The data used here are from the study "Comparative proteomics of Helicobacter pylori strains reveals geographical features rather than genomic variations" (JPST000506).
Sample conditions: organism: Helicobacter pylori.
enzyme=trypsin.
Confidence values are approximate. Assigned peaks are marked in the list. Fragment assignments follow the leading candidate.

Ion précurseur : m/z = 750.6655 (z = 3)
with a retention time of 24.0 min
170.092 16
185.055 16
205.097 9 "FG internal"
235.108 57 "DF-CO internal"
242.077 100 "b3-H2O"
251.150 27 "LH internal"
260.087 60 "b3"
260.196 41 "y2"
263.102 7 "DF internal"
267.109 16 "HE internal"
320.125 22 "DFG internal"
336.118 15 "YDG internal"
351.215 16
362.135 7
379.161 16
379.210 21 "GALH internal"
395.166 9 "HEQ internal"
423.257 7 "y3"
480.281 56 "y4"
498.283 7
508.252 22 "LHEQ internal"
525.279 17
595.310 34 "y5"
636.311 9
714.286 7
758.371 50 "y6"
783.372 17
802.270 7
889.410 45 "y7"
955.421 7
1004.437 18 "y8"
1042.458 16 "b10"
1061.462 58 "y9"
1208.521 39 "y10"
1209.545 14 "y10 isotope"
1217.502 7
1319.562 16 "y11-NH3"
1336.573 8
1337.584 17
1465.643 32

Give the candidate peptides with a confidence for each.
#1 GSDFGALHEQFGDMYDGYIK (99%)

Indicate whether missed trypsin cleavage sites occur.
No, none.

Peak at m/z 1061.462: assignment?
Ion y9 is the peak at m/z 1061.462: the last 9 residues (GDMYDGYIK), charge 1+.